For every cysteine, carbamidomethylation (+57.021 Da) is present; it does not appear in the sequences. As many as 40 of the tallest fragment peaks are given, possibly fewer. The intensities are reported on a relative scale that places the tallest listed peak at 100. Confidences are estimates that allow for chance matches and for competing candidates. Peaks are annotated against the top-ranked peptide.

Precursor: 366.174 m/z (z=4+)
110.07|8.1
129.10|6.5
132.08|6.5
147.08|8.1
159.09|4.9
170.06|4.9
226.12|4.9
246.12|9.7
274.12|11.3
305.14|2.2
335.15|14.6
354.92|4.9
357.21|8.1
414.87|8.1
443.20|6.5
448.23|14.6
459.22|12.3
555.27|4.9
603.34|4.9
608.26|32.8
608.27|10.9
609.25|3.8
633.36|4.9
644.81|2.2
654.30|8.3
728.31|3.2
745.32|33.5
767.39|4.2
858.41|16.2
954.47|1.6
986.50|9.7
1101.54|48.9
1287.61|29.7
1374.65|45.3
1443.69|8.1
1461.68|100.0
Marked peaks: 1461.68 = parent, 1101.54 = y8, 1374.65 = y10, 745.32 = y5, 1287.61 = y9, 858.41 = y6, 448.23 = y3, 335.15 = y2, 274.12 = int(SW), 608.27 = y4, 986.50 = y7, 110.07 = imm. H, 147.08 = a2, 357.21 = int(DKI), 159.09 = imm. W, 555.27 = b9-H2O²⁺
Top candidate: SSWDKIHCICR [99%]
Mods: only the fixed ones; Formula: C61H96N20O18S2; Theoretical neutral mass: 1460.6653 Da; Share of listed intensity explained: 72%; Cleavages seen: 9 of 10; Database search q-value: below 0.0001; Precursor neutral mass: 1460.667 Da

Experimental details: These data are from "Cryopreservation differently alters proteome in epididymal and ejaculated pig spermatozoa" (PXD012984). The sample originates from Sus scrofa domesticus. Sperm pellets extracted in urea/thiourea/CHAPS buffer, cleaned by 1D SDS-PAGE, in-gel trypsin digestion; nanoLC C18 180 min gradient on TripleTOF 5600, data-dependent acquisition for the spectral library and SWATH for quantification. The sample: material: spermatozoa. enzyme=trypsin. Spectrometer: TripleTOF 5600.